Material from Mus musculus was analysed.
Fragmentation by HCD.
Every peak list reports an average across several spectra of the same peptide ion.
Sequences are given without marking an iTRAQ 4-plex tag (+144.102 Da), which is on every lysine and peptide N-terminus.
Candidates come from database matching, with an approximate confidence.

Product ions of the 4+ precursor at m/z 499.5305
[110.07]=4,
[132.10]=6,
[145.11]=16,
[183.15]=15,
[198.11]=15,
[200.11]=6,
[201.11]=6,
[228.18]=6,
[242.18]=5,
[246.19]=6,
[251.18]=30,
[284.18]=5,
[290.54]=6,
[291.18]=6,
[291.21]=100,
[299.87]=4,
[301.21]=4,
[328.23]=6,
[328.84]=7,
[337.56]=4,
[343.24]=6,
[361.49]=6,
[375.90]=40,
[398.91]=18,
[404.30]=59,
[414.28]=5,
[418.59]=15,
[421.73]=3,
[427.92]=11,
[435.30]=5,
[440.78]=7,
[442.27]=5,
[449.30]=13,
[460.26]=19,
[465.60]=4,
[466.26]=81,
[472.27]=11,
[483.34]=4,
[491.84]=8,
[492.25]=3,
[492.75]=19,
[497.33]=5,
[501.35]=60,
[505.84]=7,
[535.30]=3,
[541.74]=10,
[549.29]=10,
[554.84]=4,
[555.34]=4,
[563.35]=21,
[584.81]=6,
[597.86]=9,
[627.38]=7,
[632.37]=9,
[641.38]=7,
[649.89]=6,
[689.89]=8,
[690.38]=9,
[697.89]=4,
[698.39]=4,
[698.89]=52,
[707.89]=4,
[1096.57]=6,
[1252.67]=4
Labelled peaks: y1 at 291.21, y2 at 404.30, y3 at 501.35, y3^2 at 251.18, b5^2 at 449.30, b5^3 at 299.87, b6^2 at 505.84, b6^3 at 337.56, b7^2 at 563.35, b7^3 at 375.90, y3-H2O at 483.34, b5-NH3^2 at 440.78, b6-NH3^2 at 497.33, b7-NH3^2 at 554.84, b8-H3PO4^2 at 597.86, b9-H3PO4^2 at 641.38, b10-H3PO4^2 at 698.89, cleaved tag at 145.11, b7-NH3^2 iso1 at 555.34
ID: RPINKLDS(ph)SDPLK (fair, 80%); alternatively RPINKLDSS(ph)DPLK (speculative, 15%)
Positional isomers that this scan does not fully resolve.
Protein: Epidermal growth factor receptor substrate 15 (Eps15, P42567)
Location: 791-803